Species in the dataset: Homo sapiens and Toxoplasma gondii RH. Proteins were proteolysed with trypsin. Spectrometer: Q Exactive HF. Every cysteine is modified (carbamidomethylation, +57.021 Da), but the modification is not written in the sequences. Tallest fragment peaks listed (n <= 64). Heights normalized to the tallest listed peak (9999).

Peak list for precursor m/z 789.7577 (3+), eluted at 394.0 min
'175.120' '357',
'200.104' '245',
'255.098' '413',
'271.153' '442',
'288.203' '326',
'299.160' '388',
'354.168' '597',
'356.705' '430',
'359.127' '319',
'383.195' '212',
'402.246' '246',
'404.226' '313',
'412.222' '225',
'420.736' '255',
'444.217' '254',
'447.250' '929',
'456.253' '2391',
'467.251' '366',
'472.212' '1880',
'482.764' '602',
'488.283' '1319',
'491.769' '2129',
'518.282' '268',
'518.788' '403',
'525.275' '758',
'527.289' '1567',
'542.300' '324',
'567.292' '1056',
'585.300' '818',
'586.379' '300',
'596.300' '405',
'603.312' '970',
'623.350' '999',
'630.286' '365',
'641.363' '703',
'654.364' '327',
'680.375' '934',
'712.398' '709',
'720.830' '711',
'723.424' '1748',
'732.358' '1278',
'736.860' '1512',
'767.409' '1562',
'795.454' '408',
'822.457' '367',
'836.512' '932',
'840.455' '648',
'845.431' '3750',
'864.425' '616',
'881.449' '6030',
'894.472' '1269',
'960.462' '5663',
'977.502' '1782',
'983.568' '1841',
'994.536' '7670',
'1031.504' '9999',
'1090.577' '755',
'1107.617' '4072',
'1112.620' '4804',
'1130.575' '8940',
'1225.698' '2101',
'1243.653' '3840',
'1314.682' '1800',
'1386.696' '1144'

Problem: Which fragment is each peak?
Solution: y1 +R = 175.120; y2 +L = 288.203; y4 +AE = 488.283; y5 +D = 603.312; y6 +E = 732.358; y7 +L = 845.431; y8 +D = 960.462; y9 +A = 1031.504; y10 +V = 1130.575; y11 +L = 1243.653; y12 +A = 1314.682; b2 +QA = 200.104; b6 = 542.300; b7 +V = 641.363; b8 +A = 712.398; b9 +Q = 840.455; y5-H2O = 585.300; b4-NH3 = 383.195; b6-NH3 = 525.275; b7-H2O = 623.350; b9-H2O = 822.457; b10-NH3 = 894.472

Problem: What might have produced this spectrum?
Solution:
- QATVAAVAQAAAALVADLEDAELR (prob. 99%)

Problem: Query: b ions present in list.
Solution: b2, b6, b7, b8 and b9.

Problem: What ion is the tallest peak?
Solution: m/z 1031.504 represents y9, namely the last 9 residues (ADLEDAELR), charge 1+.

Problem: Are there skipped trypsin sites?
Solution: No missed cleavages.